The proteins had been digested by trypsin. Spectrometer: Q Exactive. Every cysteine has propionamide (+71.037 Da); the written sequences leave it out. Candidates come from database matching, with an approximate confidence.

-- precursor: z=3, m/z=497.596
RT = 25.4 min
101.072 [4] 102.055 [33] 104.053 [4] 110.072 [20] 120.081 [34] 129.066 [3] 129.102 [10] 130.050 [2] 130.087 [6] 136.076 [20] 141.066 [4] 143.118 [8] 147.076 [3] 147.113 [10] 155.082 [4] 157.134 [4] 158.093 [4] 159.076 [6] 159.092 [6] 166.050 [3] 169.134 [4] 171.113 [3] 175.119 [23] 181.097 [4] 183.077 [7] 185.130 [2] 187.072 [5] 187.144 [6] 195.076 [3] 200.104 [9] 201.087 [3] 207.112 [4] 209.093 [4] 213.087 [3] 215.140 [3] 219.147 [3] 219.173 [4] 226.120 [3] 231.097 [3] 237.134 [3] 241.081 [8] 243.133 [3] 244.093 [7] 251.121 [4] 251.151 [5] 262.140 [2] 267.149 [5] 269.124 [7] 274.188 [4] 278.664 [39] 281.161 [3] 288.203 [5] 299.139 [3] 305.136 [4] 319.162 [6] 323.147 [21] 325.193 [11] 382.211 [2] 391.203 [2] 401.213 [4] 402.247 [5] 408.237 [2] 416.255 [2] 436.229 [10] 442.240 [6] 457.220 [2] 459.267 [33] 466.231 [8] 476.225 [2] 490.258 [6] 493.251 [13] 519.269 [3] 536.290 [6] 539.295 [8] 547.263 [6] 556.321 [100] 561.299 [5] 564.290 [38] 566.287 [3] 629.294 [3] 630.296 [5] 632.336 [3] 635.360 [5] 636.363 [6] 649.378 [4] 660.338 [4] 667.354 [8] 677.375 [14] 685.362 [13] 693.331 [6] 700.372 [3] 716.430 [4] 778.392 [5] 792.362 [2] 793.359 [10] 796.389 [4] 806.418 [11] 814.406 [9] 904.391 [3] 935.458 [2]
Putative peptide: ANHLGAIEEPGNLR
Probability: 0.99
Theoretical neutral mass: 1489.7637 Da | Matched intensity: 60% | Bonds covered: 11 of 13 | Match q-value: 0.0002 | Order not shown by the fragments: A1-H3
Peak identities:
101.072: internal GA-CO
102.055: imm. E
110.072: imm. H
129.066: internal GA
143.118: internal LG-CO
155.082: internal PG
157.134: internal AI-CO
158.093: a2+
171.113: internal LG
175.119: y1+
185.130: internal AI
215.140: internal IE-CO
243.133: internal IE
251.151: internal HL
269.124: internal PGN
278.664: y5++
288.203: y2+
305.136: b3-H2O+
323.147: b3+
382.211: internal PGNL
402.247: y3+
408.237: a4+
436.229: b4+
442.240: y4-NH3+
459.267: y4+
476.225: b5-NH3+
493.251: b5+
519.269: y10-H2O++
539.295: y5-NH3+
547.263: b6-NH3+
556.321: y5+
564.290: b6+
649.378: a7+
667.354: y6-H2O+
677.375: b7+
685.362: y6+
796.389: y7-H2O+
806.418: b8+
814.406: y7+
935.458: b9+